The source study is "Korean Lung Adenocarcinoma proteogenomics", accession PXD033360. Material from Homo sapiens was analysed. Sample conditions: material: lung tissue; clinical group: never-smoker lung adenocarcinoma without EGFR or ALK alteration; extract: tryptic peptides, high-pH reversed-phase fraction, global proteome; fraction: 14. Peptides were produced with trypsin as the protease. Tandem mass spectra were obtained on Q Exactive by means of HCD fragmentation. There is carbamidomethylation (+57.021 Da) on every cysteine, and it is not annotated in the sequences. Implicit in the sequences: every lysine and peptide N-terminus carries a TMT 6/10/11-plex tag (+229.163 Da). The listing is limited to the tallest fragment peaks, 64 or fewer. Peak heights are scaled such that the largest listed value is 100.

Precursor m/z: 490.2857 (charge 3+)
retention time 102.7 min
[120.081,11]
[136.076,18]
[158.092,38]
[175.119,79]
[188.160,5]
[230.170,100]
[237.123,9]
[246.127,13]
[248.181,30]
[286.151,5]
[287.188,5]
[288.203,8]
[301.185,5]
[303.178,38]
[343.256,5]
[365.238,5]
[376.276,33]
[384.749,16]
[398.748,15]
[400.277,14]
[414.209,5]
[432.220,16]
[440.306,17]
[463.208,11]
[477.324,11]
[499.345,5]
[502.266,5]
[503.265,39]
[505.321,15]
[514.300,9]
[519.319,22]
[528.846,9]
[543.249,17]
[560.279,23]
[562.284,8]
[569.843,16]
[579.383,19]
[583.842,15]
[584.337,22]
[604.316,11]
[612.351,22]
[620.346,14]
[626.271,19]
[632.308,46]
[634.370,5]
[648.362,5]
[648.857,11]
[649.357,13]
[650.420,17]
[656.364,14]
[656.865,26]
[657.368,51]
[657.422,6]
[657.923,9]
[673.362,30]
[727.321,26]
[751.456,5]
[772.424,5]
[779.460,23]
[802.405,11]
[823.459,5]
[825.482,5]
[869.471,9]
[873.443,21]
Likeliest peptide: PLRAELQEGAR
Estimated probability: 99%
Formula: C60[13C]4H110N19[15N]O19
Monoisotopic mass: 1467.8361 Da
Mass error: -0.5 ppm
Matched intensity: 47%
Source protein: Apolipoprotein A-I (APOA1, P02647)
Observed mass: 1467.835 Da
Residues the ladder does not order: P1-L2
Fragment matches:
175.119,y1
303.178,y3
432.220,y4
560.279,y5
673.362,y6
802.405,y7
873.443,y8
440.306,b2
398.748,b5++
519.319,b7++
583.842,b8++
612.351,b9++
158.092,y1-NH3
286.151,y3-NH3
414.209,y4-H2O
543.249,y5-NH3
579.383,b3-NH3
650.420,b4-NH3
779.460,b5-NH3
230.170,intact tag